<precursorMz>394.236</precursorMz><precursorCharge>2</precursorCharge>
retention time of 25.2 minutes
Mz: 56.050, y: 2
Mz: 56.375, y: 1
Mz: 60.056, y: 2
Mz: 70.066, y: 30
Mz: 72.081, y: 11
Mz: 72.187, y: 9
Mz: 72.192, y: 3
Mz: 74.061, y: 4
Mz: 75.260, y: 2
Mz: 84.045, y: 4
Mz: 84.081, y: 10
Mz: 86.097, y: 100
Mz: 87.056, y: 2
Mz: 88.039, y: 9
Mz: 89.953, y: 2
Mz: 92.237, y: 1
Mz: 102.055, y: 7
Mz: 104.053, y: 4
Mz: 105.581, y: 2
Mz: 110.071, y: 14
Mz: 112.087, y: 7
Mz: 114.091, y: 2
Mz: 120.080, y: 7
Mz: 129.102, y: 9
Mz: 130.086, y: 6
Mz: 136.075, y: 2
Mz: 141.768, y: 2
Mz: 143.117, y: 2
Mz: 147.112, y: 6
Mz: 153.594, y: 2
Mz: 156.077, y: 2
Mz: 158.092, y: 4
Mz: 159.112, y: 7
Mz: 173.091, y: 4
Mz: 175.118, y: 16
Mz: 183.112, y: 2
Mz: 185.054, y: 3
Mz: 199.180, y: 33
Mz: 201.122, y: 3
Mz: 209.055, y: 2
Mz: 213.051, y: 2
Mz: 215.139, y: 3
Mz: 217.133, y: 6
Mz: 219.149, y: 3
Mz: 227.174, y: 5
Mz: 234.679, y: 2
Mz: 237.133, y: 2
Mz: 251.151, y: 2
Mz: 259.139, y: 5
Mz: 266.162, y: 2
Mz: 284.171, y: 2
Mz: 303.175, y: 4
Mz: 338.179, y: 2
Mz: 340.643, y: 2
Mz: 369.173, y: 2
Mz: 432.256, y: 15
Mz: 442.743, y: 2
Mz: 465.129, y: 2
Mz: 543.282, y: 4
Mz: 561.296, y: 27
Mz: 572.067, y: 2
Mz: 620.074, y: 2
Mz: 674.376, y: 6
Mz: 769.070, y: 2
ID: LLEGVTR - very strong, 99%
Modified residues: none | Monoisotopic mass: 786.4600 Da | Cleavages seen: 4 of 6 | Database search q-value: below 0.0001 | Protein: (Glutamate-ammonia-ligase) adenylyltransferase, subunit B (glnEb, A0A0K2G9U0) | Residues: 98-104 | Taxon: Nitrospira moscoviensis | Measured neutral mass: 786.457 Da | Stretches of unproven order: G4-T6
What each peak is:
| m/z | ion |
|---|---|
| 72.081 | immonium V |
| 74.061 | immonium T |
| 84.045 | immonium E-18 |
| 86.097 | immonium L/I |
| 102.055 | immonium E |
| 112.087 | immonium R-17 |
| 158.092 | y1-17 |
| 175.118 | y1 |
| 183.112 | internal VT-18 |
| 199.180 | a2 |
| 201.122 | internal VT |
| 227.174 | b2 |
| 259.139 | y2-17 |
| 432.256 | y4 |
| 543.282 | y5-18 |
| 561.296 | y5 |
| 674.376 | y6 |

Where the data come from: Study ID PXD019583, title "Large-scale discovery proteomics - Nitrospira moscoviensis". The sample was prepared from Nitrospira moscoviensis. Sample details: run type: fraction series; strain: M-1; genome: NZ_CP011801.1; material: cells; medium: NOB mineral salts medium with nitrite; setting: membrane bioreactor, steady state; extract: soluble protein fraction, high pH reversed-phase fractionated; fraction: high pH fraction 8. Digestion protease: trypsin. The experiment used Q Exactive as its mass spectrometer.